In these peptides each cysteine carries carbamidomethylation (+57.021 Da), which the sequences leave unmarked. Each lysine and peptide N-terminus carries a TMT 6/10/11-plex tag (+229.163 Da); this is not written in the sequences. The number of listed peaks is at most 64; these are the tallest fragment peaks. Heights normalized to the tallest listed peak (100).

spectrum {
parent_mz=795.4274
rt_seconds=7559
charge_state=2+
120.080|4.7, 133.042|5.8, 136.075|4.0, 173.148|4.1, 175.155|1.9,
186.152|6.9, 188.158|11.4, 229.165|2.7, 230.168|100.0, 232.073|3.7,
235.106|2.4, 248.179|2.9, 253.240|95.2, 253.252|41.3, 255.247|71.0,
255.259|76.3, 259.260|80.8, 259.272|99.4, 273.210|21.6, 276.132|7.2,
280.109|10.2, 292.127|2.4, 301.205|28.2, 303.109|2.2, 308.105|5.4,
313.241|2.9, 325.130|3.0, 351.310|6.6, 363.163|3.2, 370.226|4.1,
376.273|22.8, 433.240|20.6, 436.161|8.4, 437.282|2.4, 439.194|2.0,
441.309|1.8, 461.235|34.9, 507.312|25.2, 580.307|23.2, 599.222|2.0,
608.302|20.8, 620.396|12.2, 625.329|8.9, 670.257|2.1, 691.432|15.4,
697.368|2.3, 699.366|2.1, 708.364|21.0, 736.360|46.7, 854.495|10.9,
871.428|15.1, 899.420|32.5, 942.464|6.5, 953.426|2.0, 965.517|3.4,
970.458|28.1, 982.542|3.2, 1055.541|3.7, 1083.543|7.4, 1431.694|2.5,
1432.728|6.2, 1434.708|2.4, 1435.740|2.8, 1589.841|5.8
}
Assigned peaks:
y1 +K: 376.27
y2 +M: 507.31
y3 +I: 620.40
y4 +A: 691.43
y5 +Y: 854.50
b1 +A: 301.21
b2 +C: 461.24
b3 +F: 608.30
b4 +Q: 736.36
b5 +Y: 899.42
b6 +A: 970.46
b7 +I: 1083.54
y6-NH3: 965.52
b6-NH3: 953.43
a1: 273.21
a2: 433.24
a3: 580.31
a4: 708.36
a5: 871.43
a6: 942.46
a7: 1055.54
parent: 1589.84
QYA internal: 363.16
CFQ internal: 436.16
FQY internal: 439.19
CFQY internal: 599.22
imm(F): 120.08
imm(C(cam)): 133.04
imm(Y): 136.08
tag ion: 230.17
Sequences that fit:
* ACFQYAIMK (confidence 99%)
PTMs: only the fixed ones
Molecular formula: C67[13C]8H118N14[15N]2O17S2
Theoretical neutral mass: 1588.8511 Da
Share of listed intensity explained: 48%
Precursor neutral mass: 1588.840 Da
Peptide ends: one end was not made by the enzyme
Stretches of unproven order: none

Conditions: Sample origin: Mytilus galloprovincialis. Conditions of this sample: material: oocytes; multiplexed conditions: seawater control, DMSO 1.5 M, ethylene glycol 1.5 M, each cryoprotectant with flash freezing or monitored slow freezing; fraction: 7. Peptides were generated by digestion with trypsin. Acquisition was done on LTQ Orbitrap Elite.